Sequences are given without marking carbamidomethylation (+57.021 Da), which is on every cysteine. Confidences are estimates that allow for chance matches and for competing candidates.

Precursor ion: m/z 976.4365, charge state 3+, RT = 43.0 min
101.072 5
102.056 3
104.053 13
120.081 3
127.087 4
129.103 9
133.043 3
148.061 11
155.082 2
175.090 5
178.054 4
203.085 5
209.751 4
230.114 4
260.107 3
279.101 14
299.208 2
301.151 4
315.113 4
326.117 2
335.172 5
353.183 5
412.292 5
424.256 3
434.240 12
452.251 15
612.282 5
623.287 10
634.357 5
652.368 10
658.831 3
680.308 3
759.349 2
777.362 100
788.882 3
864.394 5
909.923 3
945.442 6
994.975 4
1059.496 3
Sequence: KAVIKNADMSEEMQQDAVECATQAME
Confidence: fairly high
PTMs: only the fixed ones; Calculated mass: 2926.2817 Da; Precursor mass error: +2.0 ppm; Matched intensity: 25%; Bonds covered: 9 of 25; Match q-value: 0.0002; From protein: Dynein light chain (BOX15_Mlig022175g2, A0A267E3S3); Protein positions: 5-30; Organism: Macrostomum lignano; Measured neutral mass: 2926.288 Da
Matched peaks:
m/z 148.06: y1
m/z 279.10: y2
m/z 299.21: b3
m/z 412.29: b4
m/z 658.83: b12++
m/z 909.92: b16++
m/z 945.44: b17++
m/z 994.98: b18++
m/z 1059.50: b19++
m/z 301.15: internal ATQ
m/z 101.07: immonium Q
m/z 102.06: immonium E
m/z 104.05: immonium M
m/z 133.04: immonium C(cam)

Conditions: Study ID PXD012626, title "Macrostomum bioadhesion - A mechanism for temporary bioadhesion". The sample comes from Macrostomum lignano. Conditions of this sample: strain: DV1; material: tail tissue; extract: deglycosylated. The peptides come from proteins digested with Lys-N. Instrument: Q Exactive; fragmentation: HCD.